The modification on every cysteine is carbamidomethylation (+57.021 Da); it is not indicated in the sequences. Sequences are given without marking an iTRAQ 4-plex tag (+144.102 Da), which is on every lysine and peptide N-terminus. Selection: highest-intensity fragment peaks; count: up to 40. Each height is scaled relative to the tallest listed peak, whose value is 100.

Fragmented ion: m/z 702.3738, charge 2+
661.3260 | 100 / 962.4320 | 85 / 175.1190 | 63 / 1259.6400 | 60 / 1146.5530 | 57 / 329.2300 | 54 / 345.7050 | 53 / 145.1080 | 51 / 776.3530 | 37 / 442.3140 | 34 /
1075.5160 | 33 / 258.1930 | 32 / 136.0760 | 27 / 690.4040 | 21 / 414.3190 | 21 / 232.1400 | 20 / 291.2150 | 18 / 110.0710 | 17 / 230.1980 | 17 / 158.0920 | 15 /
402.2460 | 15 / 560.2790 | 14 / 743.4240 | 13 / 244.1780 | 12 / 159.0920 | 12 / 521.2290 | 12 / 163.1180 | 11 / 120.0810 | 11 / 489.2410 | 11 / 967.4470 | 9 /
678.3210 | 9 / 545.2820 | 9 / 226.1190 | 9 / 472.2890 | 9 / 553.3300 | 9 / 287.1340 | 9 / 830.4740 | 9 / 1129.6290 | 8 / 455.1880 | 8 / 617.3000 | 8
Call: LAIWDTAGQER - high, 99%
Formula: C59[13C]3H98N17[15N]O19; Matched intensity: 64%; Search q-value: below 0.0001; Order not shown by the fragments: G8-E10
Marked peaks:
- 175.1190: y1
- 489.2410: y4
- 560.2790: y5
- 661.3260: y6
- 776.3530: y7
- 962.4320: y8
- 1075.5160: y9
- 1146.5530: y10
- 258.1930: b1
- 329.2300: b2
- 442.3140: b3
- 743.4240: b5
- 158.0920: y1-NH3
- 287.1340: y2-NH3
- 230.1980: a1
- 414.3190: a3
- 159.0920: imm(W)
- 145.1080: tag ion

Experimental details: Derived from Mus musculus. Sample conditions: material: sperm; itraq mix: Cmtm4 knockout and wild type. Proteins were subjected to digestion with trypsin. MS/MS acquired on Q Exactive.